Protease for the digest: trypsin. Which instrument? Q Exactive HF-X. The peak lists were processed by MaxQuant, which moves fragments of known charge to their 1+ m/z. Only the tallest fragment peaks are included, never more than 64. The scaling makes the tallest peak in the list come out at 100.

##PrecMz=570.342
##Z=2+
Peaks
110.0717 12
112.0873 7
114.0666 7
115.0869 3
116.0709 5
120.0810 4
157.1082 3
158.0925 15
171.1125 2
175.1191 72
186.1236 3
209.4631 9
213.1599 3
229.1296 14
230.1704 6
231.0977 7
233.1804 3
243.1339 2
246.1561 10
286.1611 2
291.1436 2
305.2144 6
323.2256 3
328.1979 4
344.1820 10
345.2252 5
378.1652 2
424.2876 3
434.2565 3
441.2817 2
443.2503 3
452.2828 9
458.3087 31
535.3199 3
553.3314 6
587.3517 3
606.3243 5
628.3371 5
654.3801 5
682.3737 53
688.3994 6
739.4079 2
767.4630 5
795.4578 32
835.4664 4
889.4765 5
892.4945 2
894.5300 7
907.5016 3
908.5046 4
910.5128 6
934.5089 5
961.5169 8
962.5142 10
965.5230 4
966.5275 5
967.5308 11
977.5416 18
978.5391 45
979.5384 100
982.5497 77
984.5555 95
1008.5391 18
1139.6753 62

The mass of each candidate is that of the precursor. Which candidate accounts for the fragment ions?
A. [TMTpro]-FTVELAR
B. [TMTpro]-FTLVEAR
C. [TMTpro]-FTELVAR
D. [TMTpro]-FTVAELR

Answer: C
Count of matched b and y ions: 7 for A, 7 for B, 11 for C and 5 for D.

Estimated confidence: 99%
Fragment assignments: imm. R-NH3 at 112.0873 | imm. F at 120.0810 | y1-H2O at 157.1082 | y1-NH3 at 158.0925 | y1 at 175.1191 | y2-NH3 at 229.1296 | y2 at 246.1561 | whole tag at 305.2144 | y3-NH3 at 328.1979 | int(TEL) at 344.1820 | y3 at 345.2252 | a1 at 424.2876 | y4-NH3 at 441.2817 | int(TELV) at 443.2503 | b1 at 452.2828 | y4 at 458.3087 | b2-H2O at 535.3199 | b2 at 553.3314 | y5 at 587.3517 | a3 at 654.3801 | b3 at 682.3737 | y6 at 688.3994 | a4 at 767.4630 | b4 at 795.4578 | b5 at 894.5300 | parent at 1139.6753